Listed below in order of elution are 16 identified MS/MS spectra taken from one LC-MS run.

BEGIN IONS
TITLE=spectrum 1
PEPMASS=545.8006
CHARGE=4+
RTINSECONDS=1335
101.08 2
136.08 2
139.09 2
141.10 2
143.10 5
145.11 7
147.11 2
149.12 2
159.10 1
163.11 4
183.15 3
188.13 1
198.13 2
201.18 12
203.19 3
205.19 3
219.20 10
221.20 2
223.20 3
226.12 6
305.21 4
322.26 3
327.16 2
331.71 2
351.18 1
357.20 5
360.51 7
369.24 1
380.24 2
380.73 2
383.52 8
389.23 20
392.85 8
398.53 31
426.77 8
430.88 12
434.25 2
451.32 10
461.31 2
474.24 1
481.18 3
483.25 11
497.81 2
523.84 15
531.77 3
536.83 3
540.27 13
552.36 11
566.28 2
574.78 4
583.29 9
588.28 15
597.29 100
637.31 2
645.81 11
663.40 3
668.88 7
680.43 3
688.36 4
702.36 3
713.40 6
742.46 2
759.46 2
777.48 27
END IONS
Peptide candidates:
* (itraq8)-RHDHDNNPLPQTK(itraq8)	0.99
Stretches of unproven order: R1-D3, H4-D5, P10-Q11
Identified fragments: 451.32: y1 +K(itraq8); 552.36: y2 +T; 777.48: y4 +PQ; 713.40: b3 +(itraq8)-RHD; 357.20: b3^2; 483.25: b5^2 +HD; 540.27: b6^2 +N; 360.51: b6^3; 597.29: b7^2 +N; 398.53: b7^3; 645.81: b8^2 +P; 430.88: b8^3; 702.36: b9^2 +L; 663.40: y3-NH3; 331.71: y3-H2O^2; 759.46: y4-H2O; 380.24: y4-H2O^2; 380.73: y4-NH3^2; 474.24: b5-H2O^2; 588.28: b7-H2O^2; 637.31: b8-NH3^2; 481.18: internal HDNN; 305.21: tag ion

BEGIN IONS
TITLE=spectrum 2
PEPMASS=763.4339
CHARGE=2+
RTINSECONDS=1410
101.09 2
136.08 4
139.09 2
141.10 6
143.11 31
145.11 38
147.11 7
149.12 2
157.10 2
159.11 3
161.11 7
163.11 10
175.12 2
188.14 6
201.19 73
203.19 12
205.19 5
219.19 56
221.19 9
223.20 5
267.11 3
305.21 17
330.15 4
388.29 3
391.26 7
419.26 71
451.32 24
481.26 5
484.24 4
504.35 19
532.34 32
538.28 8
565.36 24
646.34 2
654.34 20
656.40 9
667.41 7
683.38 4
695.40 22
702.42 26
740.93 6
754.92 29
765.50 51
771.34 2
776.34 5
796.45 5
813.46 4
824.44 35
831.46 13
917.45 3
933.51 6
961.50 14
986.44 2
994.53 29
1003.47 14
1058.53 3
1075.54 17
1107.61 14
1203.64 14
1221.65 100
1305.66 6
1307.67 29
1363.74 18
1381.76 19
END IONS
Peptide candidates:
* (itraq8)-NIYEHNK(itraq8)	0.99
Stretches of unproven order: none
Identified fragments: 451.32: y1 +K(itraq8); 565.36: y2 +N; 702.42: y3 +H; 831.46: y4 +E; 994.53: y5 +Y; 1107.61: y6 +I; 419.26: b1 +(itraq8)-N; 532.34: b2 +I; 695.40: b3 +Y; 824.44: b4 +E; 961.50: b5 +H; 481.26: b5^2; 1075.54: b6 +N; 538.28: b6^2; 813.46: y4-H2O; 1058.53: b6-NH3; 504.35: a2; 667.41: a3; 796.45: a4; 933.51: a5; 754.92: prec-NH3^2; 305.21: tag ion

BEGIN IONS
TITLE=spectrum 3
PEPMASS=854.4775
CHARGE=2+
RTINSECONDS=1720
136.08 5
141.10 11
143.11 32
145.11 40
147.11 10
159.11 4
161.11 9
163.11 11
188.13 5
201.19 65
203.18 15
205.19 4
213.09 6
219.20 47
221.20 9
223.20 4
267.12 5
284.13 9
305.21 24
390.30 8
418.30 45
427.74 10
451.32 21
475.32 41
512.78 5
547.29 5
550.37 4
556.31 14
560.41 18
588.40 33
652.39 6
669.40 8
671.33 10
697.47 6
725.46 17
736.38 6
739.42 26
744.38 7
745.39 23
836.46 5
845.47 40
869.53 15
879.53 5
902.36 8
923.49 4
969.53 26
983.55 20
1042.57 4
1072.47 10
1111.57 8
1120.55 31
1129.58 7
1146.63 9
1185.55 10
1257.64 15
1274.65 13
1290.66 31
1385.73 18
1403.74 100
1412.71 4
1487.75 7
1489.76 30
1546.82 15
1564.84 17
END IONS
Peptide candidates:
* (itraq8)-LGIHEDSSNK(itraq8)	0.99
Stretches of unproven order: E5-D6, S8-N9
Identified fragments: 451.32: y1 +K(itraq8); 652.39: y3 +SN; 739.42: y4 +S; 1120.55: y7 +HED; 1290.66: y9 +GI; 418.30: b1 +(itraq8)-L; 475.32: b2 +G; 588.40: b3 +I; 725.46: b4 +H; 969.53: b6 +ED; 1257.64: b9 +SSN; 390.30: a1; 560.41: a3; 697.47: a4; 845.47: prec-H2O^2; 305.21: tag ion

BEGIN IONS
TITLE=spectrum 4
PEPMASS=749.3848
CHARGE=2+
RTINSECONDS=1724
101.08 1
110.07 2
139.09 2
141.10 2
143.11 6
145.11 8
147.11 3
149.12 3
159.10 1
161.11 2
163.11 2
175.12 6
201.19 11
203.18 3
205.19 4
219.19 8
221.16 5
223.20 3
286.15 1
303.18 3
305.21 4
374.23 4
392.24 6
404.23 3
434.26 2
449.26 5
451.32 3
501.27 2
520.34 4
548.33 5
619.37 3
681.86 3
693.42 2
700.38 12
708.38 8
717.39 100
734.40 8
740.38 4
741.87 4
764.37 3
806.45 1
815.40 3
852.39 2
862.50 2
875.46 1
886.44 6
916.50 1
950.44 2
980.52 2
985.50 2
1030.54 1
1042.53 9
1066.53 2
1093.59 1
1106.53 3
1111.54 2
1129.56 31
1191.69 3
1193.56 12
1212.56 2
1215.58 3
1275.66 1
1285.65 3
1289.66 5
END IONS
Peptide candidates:
* (itraq8)-SGVADM(ox)LNTGGR	0.90
Stretches of unproven order: M6-G11
Identified fragments: 175.12: y1 +R; 764.37: y7; 950.44: y9 +AD; 1106.53: y11 +GV; 392.24: b1 +(itraq8)-S; 449.26: b2 +G; 548.33: b3 +V; 619.37: b4 +A; 734.40: b5 +D; 700.38: y7-CH4SO; 815.40: y8-CH4SO; 886.44: y9-CH4SO; 985.50: y10-CH4SO; 1042.53: y11-CH4SO; 520.34: a3; 717.39: prec-CH4SO^2; 740.38: prec-H2O^2; 305.21: tag ion

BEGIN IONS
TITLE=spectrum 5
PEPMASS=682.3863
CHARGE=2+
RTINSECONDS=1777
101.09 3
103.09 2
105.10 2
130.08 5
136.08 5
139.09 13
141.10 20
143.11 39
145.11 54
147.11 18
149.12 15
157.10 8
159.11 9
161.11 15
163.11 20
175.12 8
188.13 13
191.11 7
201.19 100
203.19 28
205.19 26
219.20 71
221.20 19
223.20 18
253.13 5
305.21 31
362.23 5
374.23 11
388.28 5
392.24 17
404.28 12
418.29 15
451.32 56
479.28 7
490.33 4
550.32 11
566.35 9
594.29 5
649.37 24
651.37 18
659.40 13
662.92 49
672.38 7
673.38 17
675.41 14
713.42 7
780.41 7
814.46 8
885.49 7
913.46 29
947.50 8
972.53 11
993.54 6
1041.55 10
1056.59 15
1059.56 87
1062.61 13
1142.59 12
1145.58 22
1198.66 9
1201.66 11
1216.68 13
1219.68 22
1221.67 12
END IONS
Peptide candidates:
* (itraq8)-SSATFDK(itraq8)	0.99
Stretches of unproven order: none
Identified fragments: 451.32: y1 +K(itraq8); 566.35: y2 +D; 713.42: y3 +F; 814.46: y4 +T; 885.49: y5 +A; 972.53: y6 +S; 392.24: b1 +(itraq8)-S; 479.28: b2 +S; 550.32: b3 +A; 651.37: b4 +T; 913.46: b6 +FD; 780.41: b5-H2O; 673.38: prec-H2O^2; 305.21: tag ion

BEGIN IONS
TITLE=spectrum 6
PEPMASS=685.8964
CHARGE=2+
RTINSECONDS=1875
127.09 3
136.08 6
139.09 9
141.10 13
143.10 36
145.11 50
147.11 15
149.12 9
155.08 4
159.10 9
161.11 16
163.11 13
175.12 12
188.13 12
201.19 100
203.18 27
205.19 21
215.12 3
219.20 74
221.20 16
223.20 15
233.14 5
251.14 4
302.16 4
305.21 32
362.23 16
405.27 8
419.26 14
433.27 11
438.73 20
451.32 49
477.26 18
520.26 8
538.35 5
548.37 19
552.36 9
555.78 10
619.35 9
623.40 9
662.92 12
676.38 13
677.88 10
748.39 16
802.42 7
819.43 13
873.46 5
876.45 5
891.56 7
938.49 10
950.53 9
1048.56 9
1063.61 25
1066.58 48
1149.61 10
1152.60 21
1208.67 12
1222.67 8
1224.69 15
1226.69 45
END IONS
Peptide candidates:
* (itraq8)-GAWEATK(itraq8)	0.90
Stretches of unproven order: none
Identified fragments: 451.32: y1 +K(itraq8); 623.40: y3 +AT; 362.23: b1 +(itraq8)-G; 433.27: b2 +A; 619.35: b3 +W; 748.39: b4 +E; 819.43: b5 +A; 405.27: a2; 305.21: tag ion

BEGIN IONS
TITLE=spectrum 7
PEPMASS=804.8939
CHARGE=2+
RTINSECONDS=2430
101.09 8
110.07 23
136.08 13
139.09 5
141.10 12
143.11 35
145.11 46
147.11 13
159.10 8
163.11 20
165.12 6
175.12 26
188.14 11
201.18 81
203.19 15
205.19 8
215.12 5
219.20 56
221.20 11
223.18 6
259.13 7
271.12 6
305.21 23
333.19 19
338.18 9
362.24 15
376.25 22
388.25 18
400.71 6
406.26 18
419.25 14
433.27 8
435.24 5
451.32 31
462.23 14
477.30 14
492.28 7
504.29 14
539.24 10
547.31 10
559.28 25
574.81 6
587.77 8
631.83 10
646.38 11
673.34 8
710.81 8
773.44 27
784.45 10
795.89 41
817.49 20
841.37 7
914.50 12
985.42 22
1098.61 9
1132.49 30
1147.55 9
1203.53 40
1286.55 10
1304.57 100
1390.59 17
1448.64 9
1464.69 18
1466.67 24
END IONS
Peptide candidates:
* (itraq8)-TAFGSSYEEGTR	0.99
Stretches of unproven order: G4-S5, S6-E8, G10-T11
Identified fragments: 175.12: y1 +R; 333.19: y3 +GT; 462.23: y4 +E; 841.37: y7 +SYE; 985.42: y9 +GS; 1132.49: y10 +F; 1203.53: y11 +A; 406.26: b1 +(itraq8)-T; 477.30: b2 +A; 1147.55: b8; 795.89: prec-H2O^2; 136.08: imm Y; 305.21: tag ion

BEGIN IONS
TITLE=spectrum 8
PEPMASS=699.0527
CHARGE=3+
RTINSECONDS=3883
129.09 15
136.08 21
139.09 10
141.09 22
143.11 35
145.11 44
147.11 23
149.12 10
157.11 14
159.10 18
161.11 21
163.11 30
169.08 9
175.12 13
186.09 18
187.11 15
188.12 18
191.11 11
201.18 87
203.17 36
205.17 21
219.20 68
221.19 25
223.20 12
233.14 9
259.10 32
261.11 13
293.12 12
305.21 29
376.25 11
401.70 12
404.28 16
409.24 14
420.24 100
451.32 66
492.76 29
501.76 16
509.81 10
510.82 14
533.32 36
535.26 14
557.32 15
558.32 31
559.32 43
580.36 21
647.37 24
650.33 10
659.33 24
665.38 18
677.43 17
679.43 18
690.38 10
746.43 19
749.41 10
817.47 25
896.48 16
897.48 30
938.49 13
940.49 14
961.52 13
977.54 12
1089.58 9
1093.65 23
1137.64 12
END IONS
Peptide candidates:
* (itraq8)-HESSGISLSDVVEK(itraq8)	0.90
Stretches of unproven order: H1-G5, I6-S7, L8-D10
Identified fragments: 451.32: y1 +K(itraq8); 580.36: y2 +E; 679.43: y3 +V; 1093.65: y7; 401.70: b5^2; 501.76: b7^2 +IS; 659.33: b10^2 +LSD; 492.76: b7-H2O^2; 650.33: b10-H2O^2; 305.21: tag ion

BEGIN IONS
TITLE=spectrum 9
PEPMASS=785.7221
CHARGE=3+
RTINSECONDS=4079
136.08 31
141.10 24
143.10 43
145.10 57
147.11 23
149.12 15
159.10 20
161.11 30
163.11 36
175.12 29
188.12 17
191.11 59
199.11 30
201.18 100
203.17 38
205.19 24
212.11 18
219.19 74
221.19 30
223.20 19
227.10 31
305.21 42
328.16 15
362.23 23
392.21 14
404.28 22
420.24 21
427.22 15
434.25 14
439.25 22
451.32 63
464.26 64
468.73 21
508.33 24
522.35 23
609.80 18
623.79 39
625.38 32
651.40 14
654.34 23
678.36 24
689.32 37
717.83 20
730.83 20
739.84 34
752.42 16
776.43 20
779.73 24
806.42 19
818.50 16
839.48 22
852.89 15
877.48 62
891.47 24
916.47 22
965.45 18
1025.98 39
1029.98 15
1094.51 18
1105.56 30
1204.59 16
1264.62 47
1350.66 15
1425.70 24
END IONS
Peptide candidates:
* (itraq8)-NMDRDYFMTPEEAK(itraq8)	0.99
Stretches of unproven order: N1-D5, Y6-F7, P10-E11
Identified fragments: 451.32: y1 +K(itraq8); 522.35: y2 +A; 651.40: y3 +E; 439.25: y5^2 +PE; 468.73: b5^2; 623.79: b7^2 +YF; 689.32: b8^2 +M; 739.84: b9^2 +T; 852.89: b11^2 +PE; 730.83: b9-H2O^2; 136.08: imm Y

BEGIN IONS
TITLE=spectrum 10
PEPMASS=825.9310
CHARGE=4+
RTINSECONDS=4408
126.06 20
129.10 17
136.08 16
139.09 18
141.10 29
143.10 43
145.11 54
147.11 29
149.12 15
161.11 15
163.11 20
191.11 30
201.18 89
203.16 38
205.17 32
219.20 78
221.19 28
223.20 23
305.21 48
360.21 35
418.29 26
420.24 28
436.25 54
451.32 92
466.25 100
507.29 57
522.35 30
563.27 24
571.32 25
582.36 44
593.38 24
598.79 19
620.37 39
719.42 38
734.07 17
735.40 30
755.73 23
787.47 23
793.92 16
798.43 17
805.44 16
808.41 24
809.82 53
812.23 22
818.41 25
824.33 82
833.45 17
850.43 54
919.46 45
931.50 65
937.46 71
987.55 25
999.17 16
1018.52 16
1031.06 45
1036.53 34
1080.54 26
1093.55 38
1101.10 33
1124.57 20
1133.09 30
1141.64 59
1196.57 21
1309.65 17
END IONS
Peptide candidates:
* (itraq8)-MAIDDSVGM(ox)SGEDVK(itraq8)PLPDHMK(itraq8)	0.99
Stretches of unproven order: G11-V14, P16-L17, P18-D19
Identified fragments: 451.32: y1 +K(itraq8); 582.36: y2 +M; 719.42: y3 +H; 360.21: y3^2; 931.50: y5 +PD; 466.25: y5^2; 1141.64: y7 +PL; 571.32: y7^2; 787.47: y8^2 +K(itraq8); 987.55: y12^2; 1031.06: y13^2 +S; 1133.09: y15^2 +GM(ox); 755.73: y15^3; 436.25: b1 +(itraq8)-M; 507.29: b2 +A; 620.37: b3 +I; 735.40: b4 +D; 850.43: b5 +D; 937.46: b6 +S; 1036.53: b7 +V; 1093.55: b8 +G; 1080.54: b15^2; 1101.10: y15-CH4SO^2; 1124.57: y15-NH3^2; 919.46: b6-H2O; 1018.52: b7-H2O; 305.21: tag ion

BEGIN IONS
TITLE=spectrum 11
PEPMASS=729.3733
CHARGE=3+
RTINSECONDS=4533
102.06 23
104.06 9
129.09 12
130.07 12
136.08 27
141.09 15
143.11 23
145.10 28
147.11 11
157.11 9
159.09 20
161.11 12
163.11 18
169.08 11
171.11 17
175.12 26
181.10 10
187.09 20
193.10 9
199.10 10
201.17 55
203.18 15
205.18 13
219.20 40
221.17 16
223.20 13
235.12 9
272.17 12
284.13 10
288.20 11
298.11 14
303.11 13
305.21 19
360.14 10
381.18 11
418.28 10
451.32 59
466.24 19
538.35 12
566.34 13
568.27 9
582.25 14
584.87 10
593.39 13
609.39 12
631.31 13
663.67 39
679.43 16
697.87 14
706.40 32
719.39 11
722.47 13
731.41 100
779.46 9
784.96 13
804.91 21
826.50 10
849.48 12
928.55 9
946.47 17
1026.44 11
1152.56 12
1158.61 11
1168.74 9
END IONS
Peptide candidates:
* (ac)-MEGEEGSQQPHLVLASK(itraq8)	0.90
Stretches of unproven order: M1-E4, G6-Q9, P10-V13
Identified fragments: 451.32: y1 +K(itraq8); 538.35: y2 +S; 609.39: y3 +A; 722.47: y4 +L; 1168.74: y8; 584.87: y8^2; 784.96: y12^2; 849.48: y13^2 +E; 305.21: tag ion

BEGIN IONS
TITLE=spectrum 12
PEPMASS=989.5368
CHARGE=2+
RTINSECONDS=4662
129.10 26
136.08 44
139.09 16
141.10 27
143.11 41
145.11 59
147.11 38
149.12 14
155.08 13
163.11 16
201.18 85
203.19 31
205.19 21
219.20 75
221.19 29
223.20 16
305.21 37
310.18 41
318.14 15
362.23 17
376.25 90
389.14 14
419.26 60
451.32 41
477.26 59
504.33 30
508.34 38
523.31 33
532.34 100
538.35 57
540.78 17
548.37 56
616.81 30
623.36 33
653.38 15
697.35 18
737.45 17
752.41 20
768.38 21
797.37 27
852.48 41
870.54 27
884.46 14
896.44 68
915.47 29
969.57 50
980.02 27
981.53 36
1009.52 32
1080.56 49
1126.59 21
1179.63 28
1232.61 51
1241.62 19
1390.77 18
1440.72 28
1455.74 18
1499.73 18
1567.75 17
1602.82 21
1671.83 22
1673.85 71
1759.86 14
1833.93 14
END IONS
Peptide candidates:
* (itraq8)-AFTIDESSGLDSK(itraq8)	0.99
Stretches of unproven order: T3-I4, E6-L10
Identified fragments: 451.32: y1 +K(itraq8); 538.35: y2 +S; 653.38: y3 +D; 1126.59: y8; 1241.62: y9 +D; 1455.74: y11 +TI; 1602.82: y12 +F; 376.25: b1 +(itraq8)-A; 523.31: b2 +F; 737.45: b4 +TI; 852.48: b5 +D; 1440.72: b11; 305.21: tag ion

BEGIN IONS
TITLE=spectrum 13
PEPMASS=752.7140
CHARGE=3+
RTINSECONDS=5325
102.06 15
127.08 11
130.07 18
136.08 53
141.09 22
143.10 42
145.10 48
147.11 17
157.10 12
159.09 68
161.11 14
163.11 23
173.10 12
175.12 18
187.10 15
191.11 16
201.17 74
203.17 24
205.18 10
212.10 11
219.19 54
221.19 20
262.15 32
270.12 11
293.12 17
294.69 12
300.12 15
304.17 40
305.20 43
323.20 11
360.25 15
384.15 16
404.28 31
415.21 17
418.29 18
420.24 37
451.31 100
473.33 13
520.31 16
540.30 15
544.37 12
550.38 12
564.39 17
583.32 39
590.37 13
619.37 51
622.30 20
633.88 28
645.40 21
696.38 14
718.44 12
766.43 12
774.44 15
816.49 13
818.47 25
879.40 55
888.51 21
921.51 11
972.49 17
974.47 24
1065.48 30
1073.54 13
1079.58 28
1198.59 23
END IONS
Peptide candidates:
* (itraq8)-NGETGDWIGTFEGHK(itraq8)	0.90
Stretches of unproven order: N1-I8, G9-T10
Identified fragments: 451.31: y1 +K(itraq8); 294.69: y2^2 +H; 645.40: y3 +G; 323.20: y3^2; 774.44: y4 +E; 921.51: y5 +F; 1079.58: y7 +GT; 540.30: y7^2; 159.09: imm W

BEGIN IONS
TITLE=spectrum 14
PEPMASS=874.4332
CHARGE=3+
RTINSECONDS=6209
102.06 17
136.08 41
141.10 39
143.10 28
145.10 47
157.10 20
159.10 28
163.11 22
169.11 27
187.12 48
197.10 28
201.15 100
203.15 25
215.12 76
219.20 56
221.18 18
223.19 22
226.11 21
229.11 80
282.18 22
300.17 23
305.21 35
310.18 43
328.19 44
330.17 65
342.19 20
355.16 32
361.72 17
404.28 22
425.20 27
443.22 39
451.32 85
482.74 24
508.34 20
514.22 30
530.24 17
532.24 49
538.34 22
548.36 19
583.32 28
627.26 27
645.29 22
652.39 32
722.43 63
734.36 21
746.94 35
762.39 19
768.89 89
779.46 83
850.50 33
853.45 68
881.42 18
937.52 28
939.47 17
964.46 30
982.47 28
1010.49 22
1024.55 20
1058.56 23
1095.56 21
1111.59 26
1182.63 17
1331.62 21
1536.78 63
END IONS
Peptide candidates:
* (ac)-ATLDSDVAMIPAGEPSSSAGPSSK(itraq8)	0.99
Stretches of unproven order: A1-L3, D6-V7, A8-P15, P21-S22
Identified fragments: 451.32: y1 +K(itraq8); 538.34: y2 +S; 722.43: y4 +PS; 361.72: y4^2; 779.46: y5 +G; 850.50: y6 +A; 937.52: y7 +S; 1024.55: y8 +S; 1111.59: y9 +S; 939.47: y17^2; 328.19: b3 +(ac)-ATL; 443.22: b4 +D; 530.24: b5 +S; 310.18: b3-H2O; 425.20: b4-H2O; 627.26: b6-H2O; 282.18: internal IPA; 330.17: internal TLD; 342.19: internal MIP; 305.21: tag ion

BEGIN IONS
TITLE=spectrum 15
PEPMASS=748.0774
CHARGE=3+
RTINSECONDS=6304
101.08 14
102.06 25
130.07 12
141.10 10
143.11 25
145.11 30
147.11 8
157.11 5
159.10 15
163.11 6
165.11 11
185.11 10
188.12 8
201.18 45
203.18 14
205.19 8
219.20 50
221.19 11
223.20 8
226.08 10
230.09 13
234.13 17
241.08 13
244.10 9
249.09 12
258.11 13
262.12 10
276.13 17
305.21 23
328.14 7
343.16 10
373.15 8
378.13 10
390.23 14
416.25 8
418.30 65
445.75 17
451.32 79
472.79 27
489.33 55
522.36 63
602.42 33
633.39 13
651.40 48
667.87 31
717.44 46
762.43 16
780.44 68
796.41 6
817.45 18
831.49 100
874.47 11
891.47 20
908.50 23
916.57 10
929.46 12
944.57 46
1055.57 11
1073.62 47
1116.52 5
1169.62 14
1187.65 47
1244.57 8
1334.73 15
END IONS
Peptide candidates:
* (itraq8)-LALDNLENFQEEAK(itraq8)	0.99
Stretches of unproven order: none
Identified fragments: 451.32: y1 +K(itraq8); 522.36: y2 +A; 651.40: y3 +E; 780.44: y4 +E; 908.50: y5 +Q; 1055.57: y6 +F; 1169.62: y7 +N; 418.30: b1 +(itraq8)-L; 489.33: b2 +A; 602.42: b3 +L; 717.44: b4 +D; 831.49: b5 +N; 944.57: b6 +L; 1073.62: b7 +E; 1187.65: b8 +N; 1334.73: b9 +F; 633.39: y3-H2O; 762.43: y4-H2O; 891.47: y5-NH3; 445.75: y5-H2O^2; 234.13: internal NF-CO; 244.10: internal EN; 258.11: internal QE; 262.12: internal NF; 276.13: internal FQ; 343.16: internal LDN; 305.21: tag ion

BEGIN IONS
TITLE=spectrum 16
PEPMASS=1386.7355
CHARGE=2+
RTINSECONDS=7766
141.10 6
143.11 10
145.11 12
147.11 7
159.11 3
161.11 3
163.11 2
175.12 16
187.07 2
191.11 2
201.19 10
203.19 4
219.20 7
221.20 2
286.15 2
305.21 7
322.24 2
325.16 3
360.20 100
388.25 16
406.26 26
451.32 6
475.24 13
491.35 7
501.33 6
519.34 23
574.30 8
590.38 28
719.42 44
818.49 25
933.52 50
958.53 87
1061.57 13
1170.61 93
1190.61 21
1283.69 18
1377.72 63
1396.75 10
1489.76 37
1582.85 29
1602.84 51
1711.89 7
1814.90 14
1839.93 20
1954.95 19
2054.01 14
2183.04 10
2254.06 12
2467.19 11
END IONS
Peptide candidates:
* (itraq8)-TLAEVDQEGELLPDGTLLVDGQR	0.99
Stretches of unproven order: G9-L11, P13-D14, G15-L18, V19-D20, G21-Q22
Identified fragments: 175.12: y1 +R; 360.20: y3 +GQ; 574.30: y5 +VD; 958.53: y9; 1170.61: y11 +PD; 1283.69: y12 +L; 1582.85: y15 +GEL; 1711.89: y16 +E; 1839.93: y17 +Q; 1954.95: y18 +D; 2054.01: y19 +V; 2183.04: y20 +E; 406.26: b1 +(itraq8)-T; 519.34: b2 +L; 590.38: b3 +A; 719.42: b4 +E; 818.49: b5 +V; 933.52: b6 +D; 1061.57: b7 +Q; 1190.61: b8 +E; 1489.76: b11 +GEL; 1602.84: b12 +L; 1814.90: b14 +PD; 286.15: y2-NH3; 501.33: b2-H2O; 491.35: a2; 1377.72: prec-H2O^2; 305.21: tag ion

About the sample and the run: Organisms in this study: Lupinus albus and Lupinus mutabilis. The sample: material: embryonic axes; time: 96 h in vitro culture; medium: Heller medium. Digestion of the proteins employed trypsin. Tandem mass spectra were obtained on Q Exactive.